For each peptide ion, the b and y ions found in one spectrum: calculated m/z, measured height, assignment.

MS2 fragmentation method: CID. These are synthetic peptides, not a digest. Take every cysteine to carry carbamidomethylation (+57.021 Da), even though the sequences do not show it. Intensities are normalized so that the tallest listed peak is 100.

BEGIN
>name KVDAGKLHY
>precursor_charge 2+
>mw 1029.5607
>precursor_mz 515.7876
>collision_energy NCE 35
# m/z;I %;Ion
182.081;15;y1
228.171;5;b2
319.140;11;y2
343.198;9;b3
344.692;1;y6++
402.206;3;y7++
414.235;3;b4
425.251;100;b8++
432.224;5;y3
451.740;11;y8++
471.256;2;b5
560.319;2;y4
599.351;5;b6
617.341;8;y5
688.378;17;y6
712.435;5;b7
803.405;35;y7
849.494;6;b8
902.473;20;y8
END

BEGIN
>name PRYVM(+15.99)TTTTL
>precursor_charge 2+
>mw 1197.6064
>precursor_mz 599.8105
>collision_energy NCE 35
# m/z;I %;Ion
233.150;27;y2
254.161;5;b2
334.197;8;y3
417.224;3;b3
433.215;13;b7++
435.245;5;y4
483.739;10;b8++
516.293;100;b4
534.263;41;b9++
536.293;13;y5
663.328;30;b5
683.328;10;y6
764.376;19;b6
865.424;40;b7
945.460;2;y8
966.471;51;b8
1067.519;8;b9
END

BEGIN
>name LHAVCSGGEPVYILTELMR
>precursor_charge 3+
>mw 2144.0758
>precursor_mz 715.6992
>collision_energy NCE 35
# m/z;I %;Ion
251.150;1;b2
306.159;21;y2
322.187;2;b3
381.713;2;y6++
419.243;16;y3
421.256;4;b4
438.255;2;y7++
456.206;7;b9++
504.732;9;b10++
519.786;10;y8++
548.286;38;y4
554.266;25;b11++
569.320;3;y9++
581.286;7;b5
617.847;90;y10++
635.798;63;b12++
649.334;76;y5
668.318;4;b6
682.368;5;y11++
692.340;100;b13++
725.340;2;b7
748.882;72;b14++
762.418;53;y6
782.361;6;b8
799.406;49;b15++
862.921;3;y15++
863.927;36;b16++
875.502;30;y7
911.404;59;b9
912.455;24;y16++
920.469;77;b17++
947.974;3;y17++
985.989;41;b18++
1008.457;2;b10
1038.565;21;y8
1107.525;14;b11
1137.634;2;y9
1234.686;8;y10
1270.589;4;b12
1383.673;1;b13
END

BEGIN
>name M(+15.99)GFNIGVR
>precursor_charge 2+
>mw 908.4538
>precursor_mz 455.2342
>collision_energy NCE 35
# m/z;I %;Ion
175.119;18;y1
205.064;18;b2
274.187;10;y2
331.209;100;y3
352.133;37;b3
353.206;10;y6++
444.293;30;y4
466.175;8;b4
558.336;69;y5
579.260;36;b5
636.281;2;b6
705.404;26;y6
735.349;10;b7
762.426;16;y7
END

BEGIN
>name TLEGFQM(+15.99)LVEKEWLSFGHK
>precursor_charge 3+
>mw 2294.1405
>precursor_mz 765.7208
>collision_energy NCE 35
# m/z;I %;Ion
341.193;1;y3
344.182;2;b3
488.262;2;y4
502.253;2;y8++
548.271;1;b5
566.301;4;y9++
575.294;9;y5
630.822;4;y10++
676.330;3;b6
680.356;3;y11++
688.378;20;y6
711.353;5;b12++
736.898;6;y12++
804.392;4;b13++
810.416;4;y13++
860.934;2;b14++
874.457;13;y7
936.450;2;b8
947.980;8;y15++
976.490;53;y16++
977.985;28;b16++
1003.500;3;y8
1035.518;2;b9
1041.012;100;y17++
1075.025;3;b18++
1097.554;1;y18++
1131.595;1;y9
1164.561;2;b10
1421.698;1;b12
END